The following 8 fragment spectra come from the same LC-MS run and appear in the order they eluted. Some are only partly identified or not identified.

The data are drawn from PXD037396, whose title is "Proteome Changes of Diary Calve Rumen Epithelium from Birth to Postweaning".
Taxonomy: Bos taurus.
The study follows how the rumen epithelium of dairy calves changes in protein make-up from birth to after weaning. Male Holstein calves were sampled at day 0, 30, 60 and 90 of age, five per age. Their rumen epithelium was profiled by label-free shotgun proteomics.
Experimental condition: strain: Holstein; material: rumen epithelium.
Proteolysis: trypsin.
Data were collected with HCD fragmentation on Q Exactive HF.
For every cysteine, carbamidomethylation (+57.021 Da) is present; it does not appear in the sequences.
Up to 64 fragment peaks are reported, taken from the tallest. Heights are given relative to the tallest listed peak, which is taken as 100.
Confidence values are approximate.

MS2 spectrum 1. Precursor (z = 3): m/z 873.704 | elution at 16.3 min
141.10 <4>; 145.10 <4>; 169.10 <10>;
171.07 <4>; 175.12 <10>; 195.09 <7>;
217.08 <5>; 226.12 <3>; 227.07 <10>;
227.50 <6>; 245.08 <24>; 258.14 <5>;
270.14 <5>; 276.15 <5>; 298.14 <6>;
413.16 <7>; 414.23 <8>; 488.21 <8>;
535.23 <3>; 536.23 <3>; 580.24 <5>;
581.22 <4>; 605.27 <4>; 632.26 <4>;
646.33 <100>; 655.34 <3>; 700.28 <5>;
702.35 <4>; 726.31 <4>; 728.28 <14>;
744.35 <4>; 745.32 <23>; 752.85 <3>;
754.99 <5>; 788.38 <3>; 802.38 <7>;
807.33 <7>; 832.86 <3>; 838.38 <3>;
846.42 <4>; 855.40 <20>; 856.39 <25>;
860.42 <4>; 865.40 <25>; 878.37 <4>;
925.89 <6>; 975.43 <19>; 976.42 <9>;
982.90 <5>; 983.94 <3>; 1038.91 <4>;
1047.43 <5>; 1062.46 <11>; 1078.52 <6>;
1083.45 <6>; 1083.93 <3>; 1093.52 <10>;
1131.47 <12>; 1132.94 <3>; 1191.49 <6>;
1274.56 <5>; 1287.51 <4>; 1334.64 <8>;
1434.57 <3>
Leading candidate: EDLPAENGETKN(deam)EESPASDEAEEK (0.70); else EDLPAEN(deam)GETKNEESPASDEAEEK (0.20)
Same sequence; the site is what is uncertain.
Organism: Bos taurus
Fragment assignments (first sequence): [(217.08, "a2"), (227.07, "b2-H2O"), (245.08, "b2"), (258.14, "y2-H2O"), (276.15, "y2"), (298.14, "int. PAE"), (488.21, "y9++"), (605.27, "y5"), (807.33, "y7"), (832.86, "y15++"), (878.37, "y8"), (925.89, "y17++"), (975.43, "y9"), (982.90, "y18++"), (1038.91, "y19-NH3++"), (1047.43, "y19++"), (1062.46, "y10"), (1131.47, "y21++"), (1191.49, "y11")]

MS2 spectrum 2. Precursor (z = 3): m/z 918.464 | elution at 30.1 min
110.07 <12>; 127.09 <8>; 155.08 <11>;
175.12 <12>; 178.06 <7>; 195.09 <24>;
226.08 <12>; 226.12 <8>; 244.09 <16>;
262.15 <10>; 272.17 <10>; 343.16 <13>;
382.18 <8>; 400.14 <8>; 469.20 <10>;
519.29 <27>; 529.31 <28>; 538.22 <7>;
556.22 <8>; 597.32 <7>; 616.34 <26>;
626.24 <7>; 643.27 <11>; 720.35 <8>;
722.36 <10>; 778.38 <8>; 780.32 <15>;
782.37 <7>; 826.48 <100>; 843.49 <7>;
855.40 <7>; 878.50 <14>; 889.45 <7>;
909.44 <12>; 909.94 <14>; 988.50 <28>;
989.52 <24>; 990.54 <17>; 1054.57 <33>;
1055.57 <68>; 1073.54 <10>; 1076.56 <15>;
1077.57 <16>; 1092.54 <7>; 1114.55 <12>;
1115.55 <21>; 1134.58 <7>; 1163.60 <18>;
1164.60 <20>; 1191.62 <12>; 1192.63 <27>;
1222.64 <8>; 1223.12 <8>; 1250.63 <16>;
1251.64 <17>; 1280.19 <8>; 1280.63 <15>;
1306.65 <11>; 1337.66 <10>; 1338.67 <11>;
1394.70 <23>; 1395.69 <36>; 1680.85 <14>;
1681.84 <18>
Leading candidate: GHN(deam)GLQGLPGLAGHHGDQGAPGAVGPAGPR (0.60); else GHNGLQGLPGLAGHHGDQGAPGAVGPAGPR picked at isotope +1 (0.10); else GHNGLQ(deam)GLPGLAGHHGDQGAPGAVGPAGPR (0.10)
Fragment assignments (first sequence): [(110.07, "imm. H"), (175.12, "y1"), (195.09, "b2"), (272.17, "y2"), (722.36, "y16++"), (778.38, "b8"), (782.37, "y17-NH3++"), (988.50, "y22++"), (989.52, "y12-NH3"), (1073.54, "y24++"), (1222.64, "y27++"), (1306.65, "y15")]

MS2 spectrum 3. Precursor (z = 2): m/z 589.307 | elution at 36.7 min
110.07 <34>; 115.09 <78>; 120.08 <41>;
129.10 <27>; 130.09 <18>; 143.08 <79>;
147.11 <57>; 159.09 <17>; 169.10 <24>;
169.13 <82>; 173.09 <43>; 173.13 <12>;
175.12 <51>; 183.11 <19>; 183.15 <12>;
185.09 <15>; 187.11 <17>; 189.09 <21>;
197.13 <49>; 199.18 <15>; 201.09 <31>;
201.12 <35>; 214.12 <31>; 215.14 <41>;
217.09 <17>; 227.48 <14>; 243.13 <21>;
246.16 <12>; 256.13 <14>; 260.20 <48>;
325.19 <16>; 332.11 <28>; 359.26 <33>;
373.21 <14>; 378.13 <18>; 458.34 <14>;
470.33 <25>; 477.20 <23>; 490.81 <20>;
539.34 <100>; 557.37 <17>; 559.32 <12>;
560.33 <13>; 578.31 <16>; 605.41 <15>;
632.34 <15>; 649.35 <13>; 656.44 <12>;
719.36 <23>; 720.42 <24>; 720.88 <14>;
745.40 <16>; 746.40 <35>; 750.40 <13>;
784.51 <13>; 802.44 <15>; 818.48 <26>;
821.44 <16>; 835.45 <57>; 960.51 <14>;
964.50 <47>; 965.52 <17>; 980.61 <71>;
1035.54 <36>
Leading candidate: AAAEN(deam)DFVVLK (0.99)
Bonds covered: 8 of 10
Organism: Bos taurus
Order taken from the database: N5-D6
Fragment assignments: [(115.09, "a2"), (120.08, "imm. F"), (129.10, "y1-H2O"), (130.09, "y1-NH3"), (143.08, "b2"), (147.11, "y1"), (214.12, "b3"), (260.20, "y2"), (359.26, "y3"), (378.13, "int. N(deam)DF"), (458.34, "y4"), (477.20, "int. N(deam)DFV"), (605.41, "y5"), (835.45, "y7"), (964.50, "y8"), (1035.54, "y9")]

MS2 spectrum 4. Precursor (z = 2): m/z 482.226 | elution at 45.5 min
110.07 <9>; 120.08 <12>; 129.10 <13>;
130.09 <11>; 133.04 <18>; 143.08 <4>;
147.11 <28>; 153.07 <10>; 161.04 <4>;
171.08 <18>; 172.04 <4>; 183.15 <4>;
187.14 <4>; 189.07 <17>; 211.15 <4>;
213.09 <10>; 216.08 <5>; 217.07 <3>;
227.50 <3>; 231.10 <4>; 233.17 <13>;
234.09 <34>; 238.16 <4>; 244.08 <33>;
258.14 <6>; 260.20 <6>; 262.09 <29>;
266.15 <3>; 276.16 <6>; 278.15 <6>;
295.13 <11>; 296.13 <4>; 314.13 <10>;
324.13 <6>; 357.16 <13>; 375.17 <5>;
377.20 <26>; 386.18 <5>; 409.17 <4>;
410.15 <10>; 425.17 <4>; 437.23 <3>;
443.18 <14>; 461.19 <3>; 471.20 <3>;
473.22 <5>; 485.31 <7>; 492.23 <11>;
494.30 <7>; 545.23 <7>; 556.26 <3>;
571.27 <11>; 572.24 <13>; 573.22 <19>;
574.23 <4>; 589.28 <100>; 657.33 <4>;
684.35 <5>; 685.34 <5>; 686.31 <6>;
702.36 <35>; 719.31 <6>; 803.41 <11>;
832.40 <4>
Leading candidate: CTLPDTEK (0.99)
Bonds covered: 7 of 7
Organism: Bos taurus
Peptide ends: one end was not made by the enzyme
Order taken from the database: none
Fragment assignments: [(129.10, "y1-H2O"), (130.09, "y1-NH3"), (133.04, "a1"), (147.11, "y1"), (213.09, "int. PD"), (234.09, "a2"), (244.08, "b2-H2O"), (258.14, "y2-H2O"), (262.09, "b2"), (276.16, "y2"), (296.13, "int. PDT-H2O"), (314.13, "int. PDT"), (357.16, "b3-H2O"), (375.17, "b3"), (377.20, "y3"), (443.18, "int. PDTE"), (473.22, "precursor-H2O++"), (492.23, "y4"), (571.27, "y5-H2O"), (589.28, "y5"), (684.35, "y6-H2O"), (685.34, "y6-NH3"), (702.36, "y6"), (803.41, "y7")]

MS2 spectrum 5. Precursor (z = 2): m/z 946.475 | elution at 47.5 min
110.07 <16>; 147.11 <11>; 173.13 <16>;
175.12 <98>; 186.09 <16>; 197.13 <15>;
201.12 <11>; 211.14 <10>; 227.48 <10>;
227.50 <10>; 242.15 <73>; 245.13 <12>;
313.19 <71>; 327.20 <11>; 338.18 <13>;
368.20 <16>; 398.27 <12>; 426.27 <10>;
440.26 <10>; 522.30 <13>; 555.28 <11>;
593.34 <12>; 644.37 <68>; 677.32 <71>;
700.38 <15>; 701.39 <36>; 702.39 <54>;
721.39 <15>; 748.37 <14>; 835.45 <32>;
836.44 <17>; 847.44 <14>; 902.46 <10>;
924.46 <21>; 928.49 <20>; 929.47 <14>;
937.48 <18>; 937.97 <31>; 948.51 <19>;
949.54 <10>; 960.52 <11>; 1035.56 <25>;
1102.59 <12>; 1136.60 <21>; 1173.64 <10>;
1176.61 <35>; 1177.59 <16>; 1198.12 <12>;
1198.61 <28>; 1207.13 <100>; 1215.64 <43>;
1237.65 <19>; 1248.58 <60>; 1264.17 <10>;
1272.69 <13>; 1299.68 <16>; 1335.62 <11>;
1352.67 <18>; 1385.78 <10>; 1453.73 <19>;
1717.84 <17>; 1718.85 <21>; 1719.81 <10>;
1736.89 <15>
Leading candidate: unknown

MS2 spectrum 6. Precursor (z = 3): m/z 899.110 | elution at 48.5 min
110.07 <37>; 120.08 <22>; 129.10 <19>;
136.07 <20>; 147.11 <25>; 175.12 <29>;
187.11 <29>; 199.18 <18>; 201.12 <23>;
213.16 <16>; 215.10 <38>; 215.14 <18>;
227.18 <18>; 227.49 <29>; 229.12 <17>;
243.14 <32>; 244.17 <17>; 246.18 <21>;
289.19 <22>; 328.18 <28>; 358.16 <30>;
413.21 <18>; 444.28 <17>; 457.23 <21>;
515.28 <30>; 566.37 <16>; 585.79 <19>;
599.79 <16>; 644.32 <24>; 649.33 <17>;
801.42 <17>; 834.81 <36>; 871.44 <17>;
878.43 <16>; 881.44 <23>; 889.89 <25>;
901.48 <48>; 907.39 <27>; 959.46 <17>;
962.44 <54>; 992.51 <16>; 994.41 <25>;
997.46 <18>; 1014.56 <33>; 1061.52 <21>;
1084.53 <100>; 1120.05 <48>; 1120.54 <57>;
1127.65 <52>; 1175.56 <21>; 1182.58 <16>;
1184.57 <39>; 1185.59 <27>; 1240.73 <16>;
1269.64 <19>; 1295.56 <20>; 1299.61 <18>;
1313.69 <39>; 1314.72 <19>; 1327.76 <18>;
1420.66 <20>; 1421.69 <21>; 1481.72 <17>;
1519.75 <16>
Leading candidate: VDLEAPSLDVHVESPDVNIEGPDVK with a sodium ion in place of a proton (+21.982 Da) (unlocalised) (0.90)
Organism: Bos taurus
Fragment assignments: [(110.07, "imm. H"), (129.10, "y1-H2O"), (147.11, "y1"), (187.11, "a2"), (215.10, "b2"), (246.18, "y2"), (328.18, "b3"), (358.16, "int. DLE"), (413.21, "int. VESP"), (457.23, "b4"), (515.28, "y5"), (599.79, "b11++"), (644.32, "y6"), (649.33, "b12++"), (871.44, "y8"), (962.44, "b9"), (1061.52, "b10"), (1084.53, "y20++"), (1120.05, "y21++"), (1175.56, "y22-H2O++"), (1182.58, "y11"), (1184.57, "y22++"), (1269.64, "y12")]

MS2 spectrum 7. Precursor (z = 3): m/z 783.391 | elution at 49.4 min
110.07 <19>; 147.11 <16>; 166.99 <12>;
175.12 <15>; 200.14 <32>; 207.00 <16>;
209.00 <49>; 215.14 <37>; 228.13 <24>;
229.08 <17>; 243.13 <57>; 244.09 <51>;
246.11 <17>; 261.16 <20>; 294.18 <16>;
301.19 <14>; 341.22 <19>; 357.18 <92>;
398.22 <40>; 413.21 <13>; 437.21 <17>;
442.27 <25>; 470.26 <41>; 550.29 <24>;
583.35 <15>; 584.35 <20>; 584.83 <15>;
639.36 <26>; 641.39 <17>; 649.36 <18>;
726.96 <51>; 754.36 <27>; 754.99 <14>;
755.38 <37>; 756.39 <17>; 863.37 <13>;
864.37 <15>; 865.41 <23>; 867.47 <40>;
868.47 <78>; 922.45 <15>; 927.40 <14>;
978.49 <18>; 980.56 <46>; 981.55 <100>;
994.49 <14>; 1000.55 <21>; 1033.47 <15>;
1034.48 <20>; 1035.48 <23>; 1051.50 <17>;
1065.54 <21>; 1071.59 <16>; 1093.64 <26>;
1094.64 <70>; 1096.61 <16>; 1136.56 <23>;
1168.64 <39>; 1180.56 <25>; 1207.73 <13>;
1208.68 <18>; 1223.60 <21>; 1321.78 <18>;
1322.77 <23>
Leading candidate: AHVEIVTDGEEPADMIQVLGPK (0.99)
Bonds covered: 11 of 21
Organism: Bos taurus
Order taken from the database: A1-E4, T7-G9, D14-I16, Q17-L19, G20-P21
Fragment assignments: [(110.07, "imm. H"), (147.11, "y1"), (301.19, "y3"), (437.21, "b4"), (550.29, "b5"), (584.83, "y11++"), (641.39, "y6"), (649.36, "b6"), (922.45, "b9"), (1000.55, "y9"), (1051.50, "b10"), (1071.59, "y10"), (1168.64, "y11"), (1180.56, "b11")]

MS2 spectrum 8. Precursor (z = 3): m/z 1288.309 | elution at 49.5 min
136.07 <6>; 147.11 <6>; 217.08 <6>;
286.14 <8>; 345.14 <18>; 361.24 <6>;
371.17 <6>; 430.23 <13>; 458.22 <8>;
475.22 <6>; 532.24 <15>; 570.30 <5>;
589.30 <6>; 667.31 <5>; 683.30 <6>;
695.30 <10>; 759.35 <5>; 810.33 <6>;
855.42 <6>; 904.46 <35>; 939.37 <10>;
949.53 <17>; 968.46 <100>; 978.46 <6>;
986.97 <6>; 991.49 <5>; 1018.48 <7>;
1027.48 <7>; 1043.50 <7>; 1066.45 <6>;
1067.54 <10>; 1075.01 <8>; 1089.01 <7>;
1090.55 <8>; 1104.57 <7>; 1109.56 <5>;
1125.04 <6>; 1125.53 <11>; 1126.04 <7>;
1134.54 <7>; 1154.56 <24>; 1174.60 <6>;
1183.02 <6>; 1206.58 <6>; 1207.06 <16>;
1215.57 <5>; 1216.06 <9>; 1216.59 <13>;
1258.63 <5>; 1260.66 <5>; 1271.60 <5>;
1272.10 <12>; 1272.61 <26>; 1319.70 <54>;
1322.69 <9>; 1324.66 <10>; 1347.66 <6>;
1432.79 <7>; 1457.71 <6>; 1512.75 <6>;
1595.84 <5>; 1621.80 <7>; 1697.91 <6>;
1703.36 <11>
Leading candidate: SEAGLPAEVHIQDHGDGTHTITYIPLCPGAYTVTIK picked at isotope +1 (0.60)
Fragment assignments: [(136.07, "imm. Y"), (147.11, "y1"), (217.08, "b2"), (345.14, "b4"), (361.24, "y3"), (371.17, "int. PLC"), (430.23, "a5"), (458.22, "b5"), (589.30, "int. PGAYTV"), (949.53, "y9"), (991.49, "b10"), (1018.48, "b20-NH3++"), (1075.01, "b21-NH3++"), (1104.57, "b11"), (1109.56, "y10"), (1125.04, "b22-H2O++"), (1125.53, "b22-NH3++"), (1206.58, "b23-H2O++"), (1207.06, "b23-NH3++"), (1215.57, "b23++"), (1272.10, "b24++"), (1319.70, "y12"), (1347.66, "b13"), (1432.79, "y13"), (1595.84, "y14")]